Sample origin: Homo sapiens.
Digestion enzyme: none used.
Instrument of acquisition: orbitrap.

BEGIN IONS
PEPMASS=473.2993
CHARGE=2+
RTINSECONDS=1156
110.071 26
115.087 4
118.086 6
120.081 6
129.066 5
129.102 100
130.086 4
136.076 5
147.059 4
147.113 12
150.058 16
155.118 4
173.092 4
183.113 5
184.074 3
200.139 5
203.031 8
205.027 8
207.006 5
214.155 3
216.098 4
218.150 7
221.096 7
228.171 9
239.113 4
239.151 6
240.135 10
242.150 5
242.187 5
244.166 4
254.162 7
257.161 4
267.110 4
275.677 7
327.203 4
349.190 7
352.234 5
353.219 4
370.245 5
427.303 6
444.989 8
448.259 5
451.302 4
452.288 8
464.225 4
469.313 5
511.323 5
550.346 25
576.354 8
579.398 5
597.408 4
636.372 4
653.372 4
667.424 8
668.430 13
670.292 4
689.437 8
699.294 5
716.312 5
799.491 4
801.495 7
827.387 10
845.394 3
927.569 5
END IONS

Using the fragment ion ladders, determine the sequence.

The precursor has m/z 473.2993 and charge 2+, which gives a neutral mass of 944.584 Da.

y ladder (C-terminus first), start = water + proton (19.018):
y1 150.058: +131.040 = M
y2 221.096: +71.038 = A
y3 349.190: +128.094 = K
y4 448.259: +99.069 = V
y5 576.354: +128.095 = K
y6 689.437: +113.083 = L/I
Difference between MH+ and the last y ion: 256.15 = possibly K + Q (order not shown)

Reading from the N-terminal end, the b series starts at a proton (1.007):
b2 257.161: +256.154 = possibly K + Q (order not shown)
b3 370.245: +113.084 = L/I
b5 597.408: +227.163 = possibly K + V (order not shown)
Final b -> MH+ less water: 330.17 = a gap of unknown composition

From these steps alone: {256.154}LKVKAM. Any L could be I.

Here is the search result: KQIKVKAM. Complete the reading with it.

256.154 Da is KQ, whose residues add up to 256.154.
Whole peptide: calculated 944.584 Da, measured 944.584.

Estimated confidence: firm, 99%
Peaks accounted for: 150.058 y1 | 221.096 y2 | 239.151 b2-H2O | 240.135 b2-NH3 | 257.161 b2 | 349.190 y3 | 352.234 b3-H2O | 353.219 b3-NH3 | 370.245 b3 | 448.259 y4 | 576.354 y5 | 579.398 b5-H2O | 597.408 b5 | 689.437 y6